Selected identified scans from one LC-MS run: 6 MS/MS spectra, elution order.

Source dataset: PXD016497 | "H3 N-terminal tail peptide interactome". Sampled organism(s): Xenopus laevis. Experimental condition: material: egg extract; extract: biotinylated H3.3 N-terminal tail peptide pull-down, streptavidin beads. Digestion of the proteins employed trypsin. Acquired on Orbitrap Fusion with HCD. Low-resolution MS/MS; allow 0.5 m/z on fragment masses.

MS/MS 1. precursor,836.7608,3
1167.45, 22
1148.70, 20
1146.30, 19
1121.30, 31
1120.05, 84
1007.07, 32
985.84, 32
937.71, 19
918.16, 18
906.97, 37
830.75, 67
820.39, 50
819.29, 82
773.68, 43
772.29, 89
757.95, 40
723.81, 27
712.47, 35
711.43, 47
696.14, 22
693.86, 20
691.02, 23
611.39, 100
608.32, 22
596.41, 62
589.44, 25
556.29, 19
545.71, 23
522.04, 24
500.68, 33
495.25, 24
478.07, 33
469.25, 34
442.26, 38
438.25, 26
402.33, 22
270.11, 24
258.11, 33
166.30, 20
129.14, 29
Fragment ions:
y(2)^2 +RR 166.30
y(4)^2 +SP 258.11
y(8)^2 442.26
y(14)^3 500.68
y(17)^2 +PSE 906.97
y(19)^2 +TV 1007.07
y(21)^2 +PE 1120.05
b(2) +IR 270.11
b(22)^2 1167.45
y(13)-H2O^2 691.02
b(11)-H2O^2 596.41
precursor-H2O^3 830.75
Sequence: IRPETVPSETVSEEAPAAESPRR
Probability: 90%
PTMs: none; Order not fixed by the main ion series: I1-R2, P3-E4, T5-V6, P7-E9, T10-A15, P16-E19, S20-P21

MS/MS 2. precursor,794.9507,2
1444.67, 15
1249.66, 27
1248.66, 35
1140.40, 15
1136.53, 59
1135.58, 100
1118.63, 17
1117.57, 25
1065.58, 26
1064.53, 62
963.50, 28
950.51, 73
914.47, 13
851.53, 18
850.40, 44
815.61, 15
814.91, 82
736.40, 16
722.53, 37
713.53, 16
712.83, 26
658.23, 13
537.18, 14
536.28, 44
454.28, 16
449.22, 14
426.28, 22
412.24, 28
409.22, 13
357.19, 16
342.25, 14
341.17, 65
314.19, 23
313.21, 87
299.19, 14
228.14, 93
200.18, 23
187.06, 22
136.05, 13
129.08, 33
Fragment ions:
y(4) 449.22
y(5) +S 536.28
y(7) +SI 736.40
y(8) +N 850.40
y(9) +I 963.50
y(10) +T 1064.53
y(11) +A 1135.58
y(12) +I 1248.66
b(3) +LGG 228.14
b(4) +L 341.17
b(5) +I 454.28
y(1)-H2O 129.08
y(11)-H2O 1117.57
a(3) 200.18
a(4) 313.21
a(5) 426.28
y(5) iso1 537.18
y(8) iso1 851.53
y(10) iso1 1065.58
y(11)-H2O iso1 1118.63
y(11) iso1 1136.53
y(12) iso1 1249.66
Sequence: LGGLIATINSISSNTK
Probability: 99%
PTMs: none; Order not fixed by the main ion series: L1-G3, S10-I11, S13-K16

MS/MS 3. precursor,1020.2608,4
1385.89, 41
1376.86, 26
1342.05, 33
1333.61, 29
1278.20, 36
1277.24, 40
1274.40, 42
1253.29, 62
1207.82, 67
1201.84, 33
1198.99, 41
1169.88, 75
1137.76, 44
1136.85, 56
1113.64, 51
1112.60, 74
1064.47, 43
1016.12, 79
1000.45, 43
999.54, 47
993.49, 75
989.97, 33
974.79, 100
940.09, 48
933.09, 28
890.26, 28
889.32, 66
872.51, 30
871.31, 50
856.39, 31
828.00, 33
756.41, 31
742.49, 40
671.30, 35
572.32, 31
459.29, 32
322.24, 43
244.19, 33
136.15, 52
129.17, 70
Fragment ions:
y(6) 756.41
y(7) +D 871.31
y(8) +K 999.54
y(9) +L 1112.60
y(21)^2 1277.24
y(22)^2 +E 1342.05
y(28)^3 1136.85
y(29)^3 +V 1169.88
y(31)^3 +HL 1253.29
b(3) +LAH 322.24
b(4) +H 459.29
b(5) +L 572.32
b(6) +V 671.30
b(7) +A 742.49
b(14)^2 828.00
b(22)^2 1333.61
b(23)^3 +M 933.09
y(23)-NH3^2 1376.86
precursor-H2O^4 1016.12
imm. Y 136.15
y(7) iso1 872.51
y(9) iso1 1113.64
Sequence: LAHHLVALYYQSEEQMKEEHLDMAVLKDYIAYAR
Probability: 90%
PTMs: none; Protein: DNA replication licensing factor mcm4-B (mcm4-b, P30664); Position in protein: 662-695; Order not fixed by the main ion series: L1-H3, L8-S12, Q15-D22, A24-V25, Y29-R34

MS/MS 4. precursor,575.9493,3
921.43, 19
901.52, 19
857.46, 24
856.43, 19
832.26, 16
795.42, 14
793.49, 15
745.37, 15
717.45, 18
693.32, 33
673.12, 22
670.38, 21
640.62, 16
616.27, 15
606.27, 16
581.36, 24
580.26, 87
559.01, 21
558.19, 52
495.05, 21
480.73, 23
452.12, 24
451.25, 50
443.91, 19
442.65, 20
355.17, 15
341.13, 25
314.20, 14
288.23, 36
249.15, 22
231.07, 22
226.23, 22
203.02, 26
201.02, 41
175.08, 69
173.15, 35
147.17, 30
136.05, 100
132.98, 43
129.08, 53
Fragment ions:
y(1) +R 175.08
y(2) +L 288.23
y(3) +Y 451.25
y(3)^2 226.23
y(4) +E 580.26
y(5) +I 693.32
y(6) +Y 856.43
y(8)^2 +EE 558.19
b(2) +LS 201.02
a(2) 173.15
imm. Y 136.05
y(4) iso1 581.36
Sequence: LSPENAEEYIEYLR
Probability: 99%
PTMs: none; Protein: Pre-mRNA-splicing factor SYF1 (xab2.L, A0JPH9); Position in protein: 166-179; Order not fixed by the main ion series: L1-S2, P3-A6

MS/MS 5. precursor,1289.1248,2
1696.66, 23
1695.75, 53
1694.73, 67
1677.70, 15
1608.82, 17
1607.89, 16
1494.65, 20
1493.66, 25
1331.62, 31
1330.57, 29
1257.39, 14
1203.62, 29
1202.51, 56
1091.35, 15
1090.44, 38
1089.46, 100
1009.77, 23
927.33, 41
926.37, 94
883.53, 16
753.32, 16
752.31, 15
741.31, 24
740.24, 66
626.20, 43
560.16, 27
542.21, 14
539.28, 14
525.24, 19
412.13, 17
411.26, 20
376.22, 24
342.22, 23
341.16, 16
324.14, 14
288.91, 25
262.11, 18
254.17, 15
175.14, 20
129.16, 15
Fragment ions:
y(1) +R 175.14
y(2) +S 262.11
y(3) +N 376.22
y(4) +Y 539.28
y(5) +S 626.20
y(6) +N 740.24
y(7) +W 926.37
y(8) +Y 1089.46
y(9) +L 1202.51
y(10) +Q 1330.57
y(11) +Y 1493.66
y(13) +SN 1694.73
y(16)^2 +PLI 1009.77
b(6) 560.16
b(9) +PLI 883.53
y(13)-NH3 1677.70
b(3)-H2O 254.17
b(4)-H2O 341.16
b(6)-H2O 542.21
b(8)-H2O 752.31
b(8)-NH3 753.32
y(6) iso1 741.31
y(7) iso1 927.33
y(8) iso1 1090.44
y(9) iso1 1203.62
y(10) iso1 1331.62
y(11) iso1 1494.65
y(13) iso1 1695.75
Sequence: ASISNSPLISNYQLYWNSYNSR
Probability: 99%
PTMs: none; Order not fixed by the main ion series: A1-S6, P7-I9, S10-N11

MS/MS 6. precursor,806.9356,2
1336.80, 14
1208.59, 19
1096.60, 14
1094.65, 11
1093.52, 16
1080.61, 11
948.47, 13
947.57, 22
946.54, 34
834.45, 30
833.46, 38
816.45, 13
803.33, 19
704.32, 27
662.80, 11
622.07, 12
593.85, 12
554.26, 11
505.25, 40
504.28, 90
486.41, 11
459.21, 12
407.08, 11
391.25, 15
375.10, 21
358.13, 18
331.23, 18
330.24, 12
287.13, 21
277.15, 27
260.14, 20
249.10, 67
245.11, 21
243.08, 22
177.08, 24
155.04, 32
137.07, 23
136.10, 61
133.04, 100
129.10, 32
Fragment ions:
y(2) +LK 260.14
y(4) +PF 504.28
y(6) +SL 704.32
y(7) +E 833.46
y(8) +I 946.54
y(9) +F 1093.52
y(11) +EN 1336.80
b(2) +LY 277.15
y(1)-H2O 129.10
y(2)-NH3 243.08
y(7)-NH3 816.45
a(2) 249.10
imm. Y 136.10
y(4) iso1 505.25
y(8) iso1 947.57
y(9) iso1 1094.65
Sequence: LYENFIESLPFLK
Probability: 99%
PTMs: none; Order not fixed by the main ion series: L1-Y2, E3-N4, S8-L9, P10-F11, L12-K13